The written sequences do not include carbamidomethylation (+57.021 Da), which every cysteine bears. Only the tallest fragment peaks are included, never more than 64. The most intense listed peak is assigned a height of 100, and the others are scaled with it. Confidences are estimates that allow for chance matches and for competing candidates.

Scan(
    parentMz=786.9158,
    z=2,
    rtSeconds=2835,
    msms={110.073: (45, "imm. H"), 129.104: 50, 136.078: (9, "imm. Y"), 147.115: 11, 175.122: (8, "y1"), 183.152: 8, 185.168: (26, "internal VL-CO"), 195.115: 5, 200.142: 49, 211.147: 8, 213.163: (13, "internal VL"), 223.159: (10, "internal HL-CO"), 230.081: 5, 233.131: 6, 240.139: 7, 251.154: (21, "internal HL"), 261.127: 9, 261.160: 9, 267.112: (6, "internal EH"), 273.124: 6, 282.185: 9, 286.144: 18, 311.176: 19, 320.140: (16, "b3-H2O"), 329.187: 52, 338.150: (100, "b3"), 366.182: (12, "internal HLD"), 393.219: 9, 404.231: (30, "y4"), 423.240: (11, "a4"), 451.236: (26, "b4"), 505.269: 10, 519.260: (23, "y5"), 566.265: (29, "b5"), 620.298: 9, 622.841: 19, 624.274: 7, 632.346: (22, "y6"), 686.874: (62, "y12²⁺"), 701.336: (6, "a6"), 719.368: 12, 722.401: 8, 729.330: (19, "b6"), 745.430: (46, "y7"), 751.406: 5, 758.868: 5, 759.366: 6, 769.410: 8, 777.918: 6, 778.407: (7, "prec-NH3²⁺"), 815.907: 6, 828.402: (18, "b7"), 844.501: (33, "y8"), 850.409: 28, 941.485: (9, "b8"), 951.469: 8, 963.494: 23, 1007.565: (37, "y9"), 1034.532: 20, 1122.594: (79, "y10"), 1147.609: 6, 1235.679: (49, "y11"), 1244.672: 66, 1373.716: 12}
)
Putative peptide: AEHLDYVLIDTAGR
Estimated probability: 99%
Elemental formula: C69H109N19O23
Precursor mass error: +14.4 ppm
Explained intensity: 59%
Bonds covered: 10 of 13
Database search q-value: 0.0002
Source protein: Signal recognition particle protein (ffh, A0A1D2K7G6)
Position in protein: 182-195
Further peaks fit a co-eluting peptide: AKEPLAIMVDATGEK, charge 2, m/z 786.93; its peaks: 147.12 is y1 | 200.14 is b2 | 329.19 is b3 | 505.27 is y5 | 620.30 is y6 | 719.37 is y7 | 850.41 is y8 | 963.49 is y9 | 1034.53 is y10 | 1244.67 is y12 | 1373.72 is y13

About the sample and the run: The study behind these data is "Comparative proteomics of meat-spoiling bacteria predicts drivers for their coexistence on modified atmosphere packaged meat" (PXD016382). The sample: material: bacterial cells; medium: meat simulation medium; time: exponential growth phase. Protease for the digest: trypsin. Acquired on Q Exactive HF-X with HCD.